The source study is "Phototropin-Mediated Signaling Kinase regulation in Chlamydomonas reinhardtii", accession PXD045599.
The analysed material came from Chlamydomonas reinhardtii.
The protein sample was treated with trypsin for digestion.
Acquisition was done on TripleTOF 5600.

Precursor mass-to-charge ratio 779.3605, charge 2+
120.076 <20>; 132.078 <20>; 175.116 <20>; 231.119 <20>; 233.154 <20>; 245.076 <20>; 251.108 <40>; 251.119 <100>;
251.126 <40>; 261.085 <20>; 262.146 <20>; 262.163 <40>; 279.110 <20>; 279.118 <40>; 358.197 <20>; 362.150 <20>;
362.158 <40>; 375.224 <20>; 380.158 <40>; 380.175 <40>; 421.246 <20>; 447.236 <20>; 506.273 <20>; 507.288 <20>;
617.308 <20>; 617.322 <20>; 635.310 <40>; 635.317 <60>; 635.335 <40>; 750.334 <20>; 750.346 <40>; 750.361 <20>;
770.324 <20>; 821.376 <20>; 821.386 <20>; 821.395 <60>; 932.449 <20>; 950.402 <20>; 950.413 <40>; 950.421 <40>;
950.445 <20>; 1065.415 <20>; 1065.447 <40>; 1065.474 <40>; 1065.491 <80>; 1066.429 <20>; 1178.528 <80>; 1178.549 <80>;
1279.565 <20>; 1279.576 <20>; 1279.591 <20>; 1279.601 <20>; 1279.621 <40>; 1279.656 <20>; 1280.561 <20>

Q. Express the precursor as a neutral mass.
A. Subtract 1.00728 from the m/z and multiply the result by 2: 1556.706 Da.

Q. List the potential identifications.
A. MFTLDEADEMLSR [very high]

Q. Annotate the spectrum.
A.
175.116,y(1)
251.119,a(2)
262.146,y(2)
279.118,b(2)
362.150,b(3)-H2O
380.158,b(3)
506.273,y(4)
617.308,y(5)-H2O
635.317,y(5)
750.346,y(6)
821.386,y(7)
950.421,y(8)
1065.447,y(9)
1178.528,y(10)
1279.591,y(11)

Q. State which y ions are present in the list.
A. y1, y2, y4, y5, y6, y7, y8, y9, y10 and y11.

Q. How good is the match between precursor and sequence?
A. We calculate m/z 779.3498, so the error is +13.7 ppm.